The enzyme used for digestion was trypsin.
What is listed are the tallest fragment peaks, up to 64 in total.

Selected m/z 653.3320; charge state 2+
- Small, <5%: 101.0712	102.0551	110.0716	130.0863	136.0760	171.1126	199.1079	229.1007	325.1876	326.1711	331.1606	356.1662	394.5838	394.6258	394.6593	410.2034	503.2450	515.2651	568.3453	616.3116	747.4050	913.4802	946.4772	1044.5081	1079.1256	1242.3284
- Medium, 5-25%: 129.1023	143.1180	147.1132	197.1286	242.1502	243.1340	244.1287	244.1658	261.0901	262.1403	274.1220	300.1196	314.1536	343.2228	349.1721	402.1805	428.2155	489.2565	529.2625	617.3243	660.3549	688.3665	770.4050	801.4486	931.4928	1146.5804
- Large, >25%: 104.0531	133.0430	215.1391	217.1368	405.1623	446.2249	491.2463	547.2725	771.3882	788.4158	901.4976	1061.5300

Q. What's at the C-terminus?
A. Lysine (K).

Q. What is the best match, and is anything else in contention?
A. MLC[+57.0215]IQITPSDK, 0.99

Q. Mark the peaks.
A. 147.1132 -> y_1, 262.1403 -> y_2, 349.1721 -> y_3, 446.2249 -> y_4, 547.2725 -> y_5, 660.3549 -> y_6, 788.4158 -> y_7, 901.4976 -> y_8, 1061.5300 -> y_9, 405.1623 -> b_3, 129.1023 -> y_1-18, 130.0863 -> y_1-17, 244.1287 -> y_2-18, 331.1606 -> y_3-18, 428.2155 -> y_4-18, 529.2625 -> y_5-18, 770.4050 -> y_7-18, 771.3882 -> y_7-17, 217.1368 -> a_2, 171.1126 -> TP-28 internal, 197.1286 -> IT-18 internal, 199.1079 -> TP internal, 215.1391 -> IT internal, 242.1502 -> IQ internal, 274.1220 -> LC[+57.0215] internal, 300.1196 -> PSD internal, 402.1805 -> C[+57.0215]IQ internal, 515.2651 -> LC[+57.0215]IQ internal, 101.0712 -> Q immonium, 104.0531 -> M immonium, 133.0430 -> C(cam) immonium